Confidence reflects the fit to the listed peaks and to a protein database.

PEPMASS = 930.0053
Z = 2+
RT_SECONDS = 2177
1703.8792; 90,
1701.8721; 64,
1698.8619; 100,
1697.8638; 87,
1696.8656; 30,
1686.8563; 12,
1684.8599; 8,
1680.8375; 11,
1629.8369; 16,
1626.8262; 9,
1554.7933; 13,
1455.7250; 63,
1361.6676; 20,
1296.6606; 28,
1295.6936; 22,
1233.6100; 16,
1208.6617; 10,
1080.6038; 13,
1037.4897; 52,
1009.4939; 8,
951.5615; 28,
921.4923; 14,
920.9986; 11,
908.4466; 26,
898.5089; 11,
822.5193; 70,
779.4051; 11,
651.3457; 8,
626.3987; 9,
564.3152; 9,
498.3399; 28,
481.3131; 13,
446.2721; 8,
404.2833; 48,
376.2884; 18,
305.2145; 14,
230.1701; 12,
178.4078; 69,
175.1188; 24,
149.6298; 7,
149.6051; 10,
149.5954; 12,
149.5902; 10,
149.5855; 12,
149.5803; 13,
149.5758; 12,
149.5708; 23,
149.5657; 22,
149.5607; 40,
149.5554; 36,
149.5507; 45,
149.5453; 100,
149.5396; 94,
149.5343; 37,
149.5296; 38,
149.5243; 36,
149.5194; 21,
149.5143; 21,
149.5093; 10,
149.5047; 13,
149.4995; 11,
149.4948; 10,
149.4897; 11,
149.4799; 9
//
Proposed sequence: (tmtpro)-VC(cam)SQEEPVQPLLR
Estimated probability: 99%
PTMs: a TMTpro tag on the N-terminus and carbamidomethylation on C2
Formula: C74[13C]7H136N20[15N]2O25S
Theoretical neutral mass: 1857.9943 Da
Cleavages seen: 9 of 12
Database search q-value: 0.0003
From protein: Probable RNA polymerase II nuclear localization protein SLC7A6OS (SLC7A6OS, Q96CW6)
Protein positions: 61-73
Peptide ends: one end was not made by the enzyme
Interpreted peaks: 175.1188 y1 | 305.2145 whole tag | 376.2884 a1 | 404.2833 b1 | 481.3131 y4-NH3 | 498.3399 y4 | 564.3152 b2 | 626.3987 y5 | 651.3457 b3 | 779.4051 b4 | 822.5193 y7 | 908.4466 b5 | 920.9986 precursor-H2O++ | 921.4923 precursor-NH3++ | 951.5615 y8 | 1009.4939 a6 | 1037.4897 b6 | 1080.6038 y9 | 1208.6617 y10 | 1233.6100 b8 | 1295.6936 y11 | 1361.6676 b9 | 1455.7250 y12

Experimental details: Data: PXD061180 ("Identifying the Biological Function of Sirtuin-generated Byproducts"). Sample: Homo sapiens. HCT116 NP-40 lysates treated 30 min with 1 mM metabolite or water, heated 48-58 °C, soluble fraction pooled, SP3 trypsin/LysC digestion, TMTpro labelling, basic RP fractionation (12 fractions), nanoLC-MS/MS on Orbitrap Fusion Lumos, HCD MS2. Recorded for this sample: strain: HCT116; material: cell lysate; extract: soluble fraction after 48-58 °C heat gradient; multiplexed treatments: water control, O-acetyl-ADP-ribose, ADP-ribose, nicotinamide, NAD, AMP (1 mM each). Enzyme: trypsin. Fragmentation was carried out by HCD, with Orbitrap Fusion Lumos as the instrument.